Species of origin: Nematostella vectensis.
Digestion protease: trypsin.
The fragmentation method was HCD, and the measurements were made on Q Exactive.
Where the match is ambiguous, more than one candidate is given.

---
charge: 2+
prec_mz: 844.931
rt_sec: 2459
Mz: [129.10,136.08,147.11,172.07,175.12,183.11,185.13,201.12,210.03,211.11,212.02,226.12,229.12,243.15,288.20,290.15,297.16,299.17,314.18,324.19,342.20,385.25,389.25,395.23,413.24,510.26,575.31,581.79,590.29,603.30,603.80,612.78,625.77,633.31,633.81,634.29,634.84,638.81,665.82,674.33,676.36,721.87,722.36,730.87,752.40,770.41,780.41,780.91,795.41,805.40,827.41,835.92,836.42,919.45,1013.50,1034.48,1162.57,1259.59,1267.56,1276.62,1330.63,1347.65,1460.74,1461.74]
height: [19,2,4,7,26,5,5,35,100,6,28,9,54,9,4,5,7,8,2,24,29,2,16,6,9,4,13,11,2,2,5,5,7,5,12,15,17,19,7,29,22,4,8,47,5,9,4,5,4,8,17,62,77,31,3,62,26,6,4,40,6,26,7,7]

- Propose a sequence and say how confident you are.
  {"EVLANKDNETGETIR": "99%"}

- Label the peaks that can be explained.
  175.12 (y1) | 185.13 (int. LA) | 201.12 (a2) | 211.11 (b2-H2O) | 229.12 (b2) | 243.15 (int. NK) | 288.20 (y2) | 299.17 (int. LAN) | 324.19 (b3-H2O) | 342.20 (b3) | 385.25 (a4) | 389.25 (y3) | 395.23 (b4-H2O) | 413.24 (b4) | 575.31 (y5) | 581.79 (y10(2+)) | 638.81 (y11(2+)) | 665.82 (y12-NH3(2+)) | 674.33 (y12(2+)) | 676.36 (y6) | 721.87 (y13-H2O(2+)) | 722.36 (y13-NH3(2+)) | 730.87 (y13(2+)) | 752.40 (b7-H2O) | 770.41 (b7) | 780.41 (y14(2+)) | 780.91 (y14(2+)+i) | 805.40 (y7) | 835.92 (prec-H2O(2+)) | 836.42 (prec-NH3(2+)) | 919.45 (y8) | 1013.50 (b9) | 1034.48 (y9) | 1162.57 (y10) | 1259.59 (y11-NH3) | 1276.62 (y11) | 1330.63 (y12-NH3) | 1347.65 (y12) | 1460.74 (y13) | 1461.74 (y13+i)

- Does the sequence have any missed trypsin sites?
  1 missed: after K6.

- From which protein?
  Stress-70 protein, mitochondrial (NEMVEDRAFT_v1g86017, A7RLN7), residues 579 to 593.

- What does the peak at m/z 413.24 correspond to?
  You are looking at b4 at m/z 413.24, which corresponds to the first 4 residues (EVLA), charge 1+.